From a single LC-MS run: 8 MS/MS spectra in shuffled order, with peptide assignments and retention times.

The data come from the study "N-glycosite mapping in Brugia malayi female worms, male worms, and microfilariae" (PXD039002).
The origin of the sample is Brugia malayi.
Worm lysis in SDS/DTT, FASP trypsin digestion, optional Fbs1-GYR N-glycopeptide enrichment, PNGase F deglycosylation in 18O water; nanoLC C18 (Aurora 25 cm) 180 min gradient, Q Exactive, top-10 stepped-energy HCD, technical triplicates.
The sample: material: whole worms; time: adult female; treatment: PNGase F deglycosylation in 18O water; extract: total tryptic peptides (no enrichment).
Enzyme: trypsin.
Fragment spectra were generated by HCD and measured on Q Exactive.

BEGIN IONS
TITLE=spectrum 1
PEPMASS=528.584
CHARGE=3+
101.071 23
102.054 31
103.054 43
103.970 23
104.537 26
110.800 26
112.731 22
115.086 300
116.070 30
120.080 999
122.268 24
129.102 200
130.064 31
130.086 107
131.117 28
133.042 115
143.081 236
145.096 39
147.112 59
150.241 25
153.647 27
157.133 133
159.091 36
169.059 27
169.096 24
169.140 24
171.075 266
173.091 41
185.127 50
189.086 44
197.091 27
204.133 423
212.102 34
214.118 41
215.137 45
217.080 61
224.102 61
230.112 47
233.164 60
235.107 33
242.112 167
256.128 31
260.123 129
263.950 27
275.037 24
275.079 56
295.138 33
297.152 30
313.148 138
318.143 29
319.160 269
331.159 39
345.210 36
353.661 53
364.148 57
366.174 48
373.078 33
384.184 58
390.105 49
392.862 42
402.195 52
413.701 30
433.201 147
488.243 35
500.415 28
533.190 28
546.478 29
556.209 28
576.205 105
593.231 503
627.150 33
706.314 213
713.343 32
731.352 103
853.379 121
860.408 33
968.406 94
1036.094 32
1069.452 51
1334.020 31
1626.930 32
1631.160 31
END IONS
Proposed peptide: AASTAITDFLC(+57.02)NN(+0.98)GK
Confidence in the match: confident, 99%
Peak assignments:
| m/z | ion |
|---|---|
| 115.09 | a2 |
| 120.08 | F immonium |
| 129.10 | y1-H2O |
| 130.09 | y1-NH3 |
| 133.04 | C(cam) immonium |
| 143.08 | b2 |
| 145.10 | int. TA-CO |
| 147.11 | y1 |
| 157.13 | int. AI-CO |
| 171.08 | int. ST-H2O |
| 173.09 | int. TA |
| 185.13 | int. AI |
| 189.09 | int. ST |
| 204.13 | y2 |
| 212.10 | b3-H2O |
| 215.14 | int. IT |
| 217.08 | int. TD |
| 230.11 | b3 |
| 242.11 | int. AST-H2O |
| 260.12 | int. AST |
| 275.08 | int. C(+57.02)N |
| 313.15 | b4-H2O |
| 319.16 | y3 |
| 331.16 | b4 |
| 353.66 | y6 2+ |
| 364.15 | int. TDF |
| 384.18 | b5-H2O |
| 390.11 | int. C(+57.02)NN(+0.98) |
| 402.20 | b5 |
| 433.20 | y4 |
| 576.21 | y5-NH3 |
| 593.23 | y5 |
| 706.31 | y6 |
| 713.34 | b8-H2O |
| 731.35 | b8 |
| 853.38 | y7 |
| 860.41 | b9-H2O |
| 968.41 | y8 |
| 1069.45 | y9 |
Recorded at 80.7 min

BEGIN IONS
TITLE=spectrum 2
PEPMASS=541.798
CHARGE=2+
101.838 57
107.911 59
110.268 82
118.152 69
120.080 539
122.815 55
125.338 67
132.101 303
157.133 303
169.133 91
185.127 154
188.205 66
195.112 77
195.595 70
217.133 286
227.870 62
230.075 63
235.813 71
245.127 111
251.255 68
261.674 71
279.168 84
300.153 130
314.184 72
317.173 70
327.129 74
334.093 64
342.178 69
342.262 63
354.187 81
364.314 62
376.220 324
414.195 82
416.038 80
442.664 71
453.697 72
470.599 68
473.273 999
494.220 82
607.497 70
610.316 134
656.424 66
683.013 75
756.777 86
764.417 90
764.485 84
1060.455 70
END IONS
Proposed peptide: ALDNPVPPFL
Confidence in the match: confident, 99%
Peak assignments:
| m/z | ion |
|---|---|
| 120.08 | F immonium |
| 132.10 | y1 |
| 157.13 | a2 |
| 185.13 | b2 |
| 195.11 | int. PP |
| 217.13 | int. PF-CO |
| 230.08 | int. DN |
| 245.13 | int. PF |
| 279.17 | y2 |
| 300.15 | b3 |
| 327.13 | int. DNP |
| 342.18 | int. PPF |
| 376.22 | y3 |
| 414.20 | b4 |
| 473.27 | y4 |
| 494.22 | b5-NH3 |
| 610.32 | b6 |
Recorded at 106.9 min

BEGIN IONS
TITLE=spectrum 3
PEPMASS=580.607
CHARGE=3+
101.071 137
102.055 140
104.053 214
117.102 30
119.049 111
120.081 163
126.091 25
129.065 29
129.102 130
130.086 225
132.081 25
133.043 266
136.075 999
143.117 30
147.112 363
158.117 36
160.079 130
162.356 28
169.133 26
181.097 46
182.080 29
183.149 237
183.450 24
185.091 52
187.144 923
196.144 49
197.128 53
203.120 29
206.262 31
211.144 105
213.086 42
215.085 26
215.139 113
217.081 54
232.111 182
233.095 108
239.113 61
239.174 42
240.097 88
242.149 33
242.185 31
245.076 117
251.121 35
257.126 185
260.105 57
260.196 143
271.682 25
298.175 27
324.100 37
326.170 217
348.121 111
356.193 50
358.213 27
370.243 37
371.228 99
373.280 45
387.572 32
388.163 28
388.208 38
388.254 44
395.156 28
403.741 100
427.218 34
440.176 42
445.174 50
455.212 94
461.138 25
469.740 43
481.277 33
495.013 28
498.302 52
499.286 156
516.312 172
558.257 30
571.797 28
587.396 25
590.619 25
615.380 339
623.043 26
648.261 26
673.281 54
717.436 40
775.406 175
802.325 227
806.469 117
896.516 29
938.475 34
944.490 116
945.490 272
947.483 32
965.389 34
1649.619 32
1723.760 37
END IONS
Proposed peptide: MTDPIDEYC(+57.02)VQQLK
Confidence in the match: probable, 90%
Peak assignments:
| m/z | ion |
|---|---|
| 101.07 | Q immonium |
| 102.06 | E immonium |
| 104.05 | M immonium |
| 129.10 | y1-H2O |
| 130.09 | y1-NH3 |
| 133.04 | C(cam) immonium |
| 136.08 | Y immonium |
| 147.11 | y1 |
| 215.09 | b2-H2O |
| 233.10 | b2 |
| 242.19 | y2-H2O |
| 260.20 | y2 |
| 326.17 | int. DPI |
| 348.12 | b3 |
| 356.19 | int. VQQ |
| 370.24 | y3-H2O |
| 371.23 | y3-NH3 |
| 388.16 | int. C(+57.02)VQ |
| 388.21 | y6 2+ |
| 388.25 | y3 |
| 427.22 | int. TDPI |
| 445.17 | b4 |
| 455.21 | int. PIDE |
| 469.74 | y7 2+ |
| 498.30 | y4-H2O |
| 499.29 | y4-NH3 |
| 516.31 | y4 |
| 558.26 | b5 |
| 615.38 | y5 |
| 673.28 | b6 |
| 775.41 | y6 |
| 802.33 | b7 |
| 938.48 | y7 |
| 965.39 | b8 |
Recorded at 76.2 min

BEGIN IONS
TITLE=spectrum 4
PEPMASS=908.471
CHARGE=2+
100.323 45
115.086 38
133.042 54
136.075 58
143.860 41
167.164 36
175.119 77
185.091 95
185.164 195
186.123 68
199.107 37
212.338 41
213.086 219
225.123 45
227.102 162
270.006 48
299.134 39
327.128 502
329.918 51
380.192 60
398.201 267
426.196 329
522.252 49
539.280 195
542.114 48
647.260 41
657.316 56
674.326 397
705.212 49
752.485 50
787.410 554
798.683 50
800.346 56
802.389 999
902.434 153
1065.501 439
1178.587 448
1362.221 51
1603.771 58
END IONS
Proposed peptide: VIPDNVIYDLPELC(+57.02)R
Confidence in the match: confident, 99%
Peak assignments:
| m/z | ion |
|---|---|
| 133.04 | C(cam) immonium |
| 136.08 | Y immonium |
| 175.12 | y1 |
| 185.09 | int. PD-CO |
| 185.16 | a2 |
| 199.11 | int. PE-CO |
| 213.09 | int. PD |
| 227.10 | int. PE |
| 327.13 | int. PDN |
| 426.20 | int. PDNV |
| 522.25 | b5-NH3 |
| 539.28 | b5 |
| 674.33 | y5 |
| 787.41 | y6 |
| 802.39 | y13 2+ |
| 902.43 | y7 |
| 1065.50 | y8 |
| 1178.59 | y9 |
| 1603.77 | y13 |
Recorded at 101.4 min

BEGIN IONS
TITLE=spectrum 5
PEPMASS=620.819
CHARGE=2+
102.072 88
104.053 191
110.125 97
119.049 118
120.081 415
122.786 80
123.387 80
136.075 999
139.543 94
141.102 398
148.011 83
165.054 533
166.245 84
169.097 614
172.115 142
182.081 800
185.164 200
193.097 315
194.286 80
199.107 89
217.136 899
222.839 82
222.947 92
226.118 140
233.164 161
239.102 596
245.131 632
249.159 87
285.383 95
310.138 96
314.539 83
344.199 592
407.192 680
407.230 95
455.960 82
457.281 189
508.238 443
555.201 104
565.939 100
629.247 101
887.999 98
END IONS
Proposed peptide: MLVLFETPAGY
Confidence in the match: confident, 99%
Peak assignments:
| m/z | ion |
|---|---|
| 104.05 | M immonium |
| 120.08 | F immonium |
| 136.08 | Y immonium |
| 141.10 | int. PA-CO |
| 169.10 | int. PA |
| 182.08 | y1 |
| 199.11 | int. TP |
| 217.14 | a2 |
| 226.12 | int. PAG |
| 239.10 | y2 |
| 245.13 | b2 |
| 310.14 | y3 |
| 344.20 | b3 |
| 407.19 | y4 |
| 457.28 | b4 |
| 508.24 | y5 |
Recorded at 115.3 min

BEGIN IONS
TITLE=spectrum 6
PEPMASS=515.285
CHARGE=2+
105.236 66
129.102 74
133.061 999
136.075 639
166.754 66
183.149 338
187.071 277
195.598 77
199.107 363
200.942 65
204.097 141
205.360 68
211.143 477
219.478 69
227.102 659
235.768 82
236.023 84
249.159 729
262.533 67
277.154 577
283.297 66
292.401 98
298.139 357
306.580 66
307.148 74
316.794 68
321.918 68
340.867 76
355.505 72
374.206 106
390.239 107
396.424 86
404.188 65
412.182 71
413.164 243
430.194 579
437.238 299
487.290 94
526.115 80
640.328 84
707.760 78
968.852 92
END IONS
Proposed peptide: IYIPLPEAN
Confidence in the match: confident, 99%
Peak assignments:
| m/z | ion |
|---|---|
| 133.06 | y1 |
| 136.08 | Y immonium |
| 183.15 | int. IP-CO |
| 187.07 | y2-NH3 |
| 199.11 | int. PE-CO |
| 204.10 | y2 |
| 211.14 | int. IP |
| 227.10 | int. PE |
| 249.16 | a2 |
| 277.15 | b2 |
| 298.14 | int. PEA |
| 374.21 | int. YIP |
| 390.24 | b3 |
| 412.18 | y4-H2O |
| 413.16 | y4-NH3 |
| 430.19 | y4 |
| 437.24 | int. PLPE |
| 487.29 | b4 |
| 640.33 | y6 |
Recorded at 92.0 min

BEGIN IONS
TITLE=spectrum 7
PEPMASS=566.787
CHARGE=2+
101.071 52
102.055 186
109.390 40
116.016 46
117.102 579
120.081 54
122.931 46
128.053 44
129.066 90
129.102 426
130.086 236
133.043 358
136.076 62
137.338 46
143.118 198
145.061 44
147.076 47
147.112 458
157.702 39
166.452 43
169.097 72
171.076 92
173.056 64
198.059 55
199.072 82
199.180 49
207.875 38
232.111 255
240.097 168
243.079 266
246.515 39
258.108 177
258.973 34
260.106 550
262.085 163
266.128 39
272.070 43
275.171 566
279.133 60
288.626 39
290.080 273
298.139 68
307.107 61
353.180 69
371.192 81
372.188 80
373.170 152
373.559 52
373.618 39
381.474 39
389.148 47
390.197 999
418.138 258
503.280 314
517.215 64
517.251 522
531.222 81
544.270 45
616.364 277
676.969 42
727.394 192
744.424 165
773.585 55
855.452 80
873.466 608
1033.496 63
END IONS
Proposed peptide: VC(+57.02)EQLIN(+0.98)GAK
Confidence in the match: confident, 99%
Peak assignments:
| m/z | ion |
|---|---|
| 101.07 | Q immonium |
| 102.06 | E immonium |
| 129.07 | int. GA |
| 129.10 | y1-H2O |
| 130.09 | y1-NH3 |
| 133.04 | C(cam) immonium |
| 145.06 | int. N(+0.98)G-CO |
| 147.11 | y1 |
| 173.06 | int. N(+0.98)G |
| 232.11 | a2 |
| 240.10 | int. EQ-H2O |
| 258.11 | int. EQ |
| 260.11 | b2 |
| 262.09 | int. C(+57.02)E-CO |
| 272.07 | int. C(+57.02)E-H2O |
| 275.17 | y3 |
| 290.08 | int. C(+57.02)E |
| 353.18 | int. EQL-H2O |
| 371.19 | int. EQL |
| 372.19 | y4-H2O |
| 373.17 | y4-NH3 |
| 389.15 | b3 |
| 390.20 | y4 |
| 418.14 | int. C(+57.02)EQ |
| 503.28 | y5 |
| 517.25 | y9 2+ |
| 531.22 | int. C(+57.02)EQL |
| 616.36 | y6 |
| 727.39 | y7-NH3 |
| 744.42 | y7 |
| 855.45 | y8-H2O |
| 873.47 | y8 |
| 1033.50 | y9 |
Recorded at 42.1 min

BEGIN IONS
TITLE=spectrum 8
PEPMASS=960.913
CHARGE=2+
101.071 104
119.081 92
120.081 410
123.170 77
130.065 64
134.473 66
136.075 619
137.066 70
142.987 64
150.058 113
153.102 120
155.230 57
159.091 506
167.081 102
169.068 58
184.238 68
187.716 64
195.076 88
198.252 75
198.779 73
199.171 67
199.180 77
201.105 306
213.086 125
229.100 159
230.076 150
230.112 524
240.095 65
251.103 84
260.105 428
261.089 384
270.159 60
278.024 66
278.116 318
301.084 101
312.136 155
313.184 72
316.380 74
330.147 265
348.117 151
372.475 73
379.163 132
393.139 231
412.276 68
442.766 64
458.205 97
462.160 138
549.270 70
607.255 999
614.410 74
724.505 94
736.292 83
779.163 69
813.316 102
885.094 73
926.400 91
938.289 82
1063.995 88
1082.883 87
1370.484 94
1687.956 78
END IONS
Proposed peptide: NDYSFWLSTAEPMTQM
Confidence in the match: confident, 99%
Peak assignments:
| m/z | ion |
|---|---|
| 101.07 | Q immonium |
| 120.08 | F immonium |
| 136.08 | Y immonium |
| 150.06 | y1 |
| 159.09 | W immonium |
| 201.11 | int. PM-CO |
| 229.10 | int. PM |
| 230.08 | b2 |
| 230.11 | int. TQ |
| 251.10 | int. YS |
| 260.11 | y2-H2O |
| 261.09 | y2-NH3 |
| 278.12 | y2 |
| 312.14 | int. PMT-H2O |
| 330.15 | int. PMT |
| 379.16 | y3 |
| 393.14 | b3 |
| 458.21 | int. PMTQ |
| 462.16 | b4-H2O |
| 607.26 | y5 |
| 736.29 | y6 |
| 813.32 | b6 |
| 926.40 | b7 |
Recorded at 121.5 min